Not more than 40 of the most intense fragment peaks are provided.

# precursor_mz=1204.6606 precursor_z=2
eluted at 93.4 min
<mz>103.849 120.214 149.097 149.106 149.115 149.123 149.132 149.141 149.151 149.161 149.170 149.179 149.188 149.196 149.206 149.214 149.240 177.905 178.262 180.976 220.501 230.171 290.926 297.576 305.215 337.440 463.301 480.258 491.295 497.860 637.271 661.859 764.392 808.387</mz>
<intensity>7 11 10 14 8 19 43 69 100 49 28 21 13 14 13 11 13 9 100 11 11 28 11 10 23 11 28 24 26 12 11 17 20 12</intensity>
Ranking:
- [TMTpro]-WGTDEEK[TMTpro]FITIFGTR (confidence 60%)
- none of these (confidence 40%)
Precursor neutral mass: 2407.307 Da
Matched peaks: 480.26 y_4; 491.30 b_1; 764.39 b_4; 463.30 a_1; 305.22 intact tag

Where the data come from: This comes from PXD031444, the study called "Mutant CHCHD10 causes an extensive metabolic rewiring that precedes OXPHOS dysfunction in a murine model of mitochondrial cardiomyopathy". The analysed material came from Mus musculus. Recorded for this sample: material: heart. Protein cleavage by trypsin. Run on Orbitrap Fusion Lumos, fragmented with HCD.